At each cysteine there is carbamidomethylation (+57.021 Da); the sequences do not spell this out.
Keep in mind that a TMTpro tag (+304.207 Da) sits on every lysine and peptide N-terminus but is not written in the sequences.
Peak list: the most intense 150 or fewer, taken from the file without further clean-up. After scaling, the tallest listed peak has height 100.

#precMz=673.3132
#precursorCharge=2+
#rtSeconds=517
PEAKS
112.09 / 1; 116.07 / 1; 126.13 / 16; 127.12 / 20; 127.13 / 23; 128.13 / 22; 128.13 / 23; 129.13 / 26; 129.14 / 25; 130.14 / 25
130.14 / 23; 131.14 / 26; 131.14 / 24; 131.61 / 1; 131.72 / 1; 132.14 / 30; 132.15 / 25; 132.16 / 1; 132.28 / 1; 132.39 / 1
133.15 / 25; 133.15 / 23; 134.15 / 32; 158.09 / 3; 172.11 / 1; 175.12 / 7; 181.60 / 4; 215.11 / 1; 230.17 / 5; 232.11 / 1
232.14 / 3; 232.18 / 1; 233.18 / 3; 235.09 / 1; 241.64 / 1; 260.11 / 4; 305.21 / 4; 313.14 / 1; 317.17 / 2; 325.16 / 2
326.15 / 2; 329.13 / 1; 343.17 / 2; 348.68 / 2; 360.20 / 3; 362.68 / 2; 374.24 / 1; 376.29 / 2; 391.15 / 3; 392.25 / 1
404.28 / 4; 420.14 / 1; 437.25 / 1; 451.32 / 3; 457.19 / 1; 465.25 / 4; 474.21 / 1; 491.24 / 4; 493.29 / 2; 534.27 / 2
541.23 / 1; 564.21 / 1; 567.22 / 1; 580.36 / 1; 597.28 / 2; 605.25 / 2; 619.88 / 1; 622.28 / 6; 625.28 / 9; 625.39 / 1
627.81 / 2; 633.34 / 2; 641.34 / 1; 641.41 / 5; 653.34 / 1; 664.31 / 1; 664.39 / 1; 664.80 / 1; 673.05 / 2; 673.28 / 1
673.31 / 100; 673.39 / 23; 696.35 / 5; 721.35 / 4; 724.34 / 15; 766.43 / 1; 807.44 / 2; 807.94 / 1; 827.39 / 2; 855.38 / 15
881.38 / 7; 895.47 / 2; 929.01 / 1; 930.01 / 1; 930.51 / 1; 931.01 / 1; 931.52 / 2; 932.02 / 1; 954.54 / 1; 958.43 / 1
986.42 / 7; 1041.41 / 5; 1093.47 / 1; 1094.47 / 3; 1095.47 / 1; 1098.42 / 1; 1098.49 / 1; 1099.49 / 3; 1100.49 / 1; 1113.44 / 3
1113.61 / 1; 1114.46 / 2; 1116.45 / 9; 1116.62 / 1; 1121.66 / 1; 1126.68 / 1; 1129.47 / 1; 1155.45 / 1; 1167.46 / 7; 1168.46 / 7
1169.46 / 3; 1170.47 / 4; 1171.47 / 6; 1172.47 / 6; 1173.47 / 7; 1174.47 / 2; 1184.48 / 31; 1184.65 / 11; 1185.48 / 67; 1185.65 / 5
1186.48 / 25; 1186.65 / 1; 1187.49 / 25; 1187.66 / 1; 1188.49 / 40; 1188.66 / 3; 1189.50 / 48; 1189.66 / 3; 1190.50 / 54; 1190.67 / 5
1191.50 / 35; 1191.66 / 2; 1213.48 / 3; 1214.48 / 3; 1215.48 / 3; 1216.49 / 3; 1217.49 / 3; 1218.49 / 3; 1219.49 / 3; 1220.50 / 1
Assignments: 112.09 -> Imm-R-17 | 126.13 -> reporter | 127.12 -> reporter | 127.13 -> reporter | 128.13 -> reporter | 128.13 -> reporter | 129.13 -> reporter | 129.14 -> reporter | 130.14 -> reporter | 130.14 -> reporter | 131.14 -> reporter | 131.14 -> reporter | 132.14 -> reporter | 132.15 -> reporter | 133.15 -> reporter | 133.15 -> reporter | 134.15 -> reporter | 158.09 -> y1-17 | 175.12 -> y1 | 215.11 -> y2-17 | 232.14 -> y2 | 305.21 -> tag ion | 343.17 -> y3-17 | 360.20 -> y3 | 437.25 -> a1 | 465.25 -> b1 | 474.21 -> y4-17 | 491.24 -> y4 | 597.28 -> a2 | 605.25 -> y5-17 | 622.28 -> y5 | 625.28 -> b2 | 664.31 -> p-18^2 | 664.80 -> p-17^2 | 673.31 -> p^2 | 696.35 -> a3 | 721.35 -> y6 | 724.34 -> b3 | 827.39 -> a4 | 855.38 -> b4 | 881.38 -> y7 | 958.43 -> a5 | 986.42 -> b5
Proposed sequence: CCVMMQGR
ID confidence: 99%
Calculated monoisotopic mass: 1344.6095 Da
Explained intensity: 51%
Measured neutral mass: 1344.612 Da
Order not shown by the fragments: none

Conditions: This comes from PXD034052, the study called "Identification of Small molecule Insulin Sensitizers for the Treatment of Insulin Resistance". Source organism: Mus musculus. Conditions of this sample: multiplex: pooled TMTpro-16plex channels of mixed experimental conditions. The protein sample was treated with trypsin for digestion. Fragment spectra were generated by HCD and measured on Orbitrap Eclipse.